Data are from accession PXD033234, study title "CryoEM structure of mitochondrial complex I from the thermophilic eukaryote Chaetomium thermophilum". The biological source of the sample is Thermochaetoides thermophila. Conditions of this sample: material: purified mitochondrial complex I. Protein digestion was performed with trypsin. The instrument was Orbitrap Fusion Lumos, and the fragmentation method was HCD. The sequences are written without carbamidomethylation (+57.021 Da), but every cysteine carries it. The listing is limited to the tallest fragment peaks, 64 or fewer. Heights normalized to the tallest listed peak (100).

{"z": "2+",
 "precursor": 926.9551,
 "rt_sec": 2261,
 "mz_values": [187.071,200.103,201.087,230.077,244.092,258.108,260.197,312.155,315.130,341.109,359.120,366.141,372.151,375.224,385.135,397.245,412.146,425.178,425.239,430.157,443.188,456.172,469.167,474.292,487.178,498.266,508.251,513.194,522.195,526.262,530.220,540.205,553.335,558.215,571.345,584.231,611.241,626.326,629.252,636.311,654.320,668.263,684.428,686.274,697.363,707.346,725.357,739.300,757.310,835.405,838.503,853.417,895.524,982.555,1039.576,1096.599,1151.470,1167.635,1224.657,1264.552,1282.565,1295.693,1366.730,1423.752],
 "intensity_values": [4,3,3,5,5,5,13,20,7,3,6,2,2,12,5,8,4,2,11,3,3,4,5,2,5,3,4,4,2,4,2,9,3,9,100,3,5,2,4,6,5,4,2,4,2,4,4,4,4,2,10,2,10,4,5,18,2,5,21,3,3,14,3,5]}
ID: DGGEAGAAGAGGSGPGIPVDIK, 99%
Modifications: none; Calculated monoisotopic mass: 1851.8963 Da; Precursor mass error: -0.3 ppm; Backbone bonds with an ion: 17 of 21; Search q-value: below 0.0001; Protein: Exocyst complex component EXO84 (CTHT_0034630, G0S6E5); Protein positions: 111-132; Species: Chaetomium thermophilum; Neutral mass: 1851.896 Da
Matched peaks: y2 = 260.197, y3 = 375.224, y4 = 474.292, y5 = 571.345, y6 = 684.428, y8 = 838.503, y9 = 895.524, y10 = 982.555, y11 = 1039.576, y12 = 1096.599, y13 = 1167.635, y14 = 1224.657, y15 = 1295.693, y16 = 1366.730, y17 = 1423.752, b3 = 230.077, b4 = 359.120, b5 = 430.157, b6 = 487.178, b7 = 558.215, b8 = 629.252, b9 = 686.274, b10 = 757.310, b17 = 1282.565, y5-H2O = 553.335, b4-H2O = 341.109, b5-H2O = 412.146, b6-H2O = 469.167, b7-H2O = 540.205, b8-H2O = 611.241, b9-H2O = 668.263, b10-H2O = 739.300, b16-H2O = 1151.470, b17-H2O = 1264.552, a7 = 530.220, int(GE) = 187.071, int(AGA) = 200.103, int(EA) = 201.087, int(GGE) = 244.092, int(GEA) = 258.108, int(PVD) = 312.155, int(GGEA) = 315.130, int(IPVD) = 425.239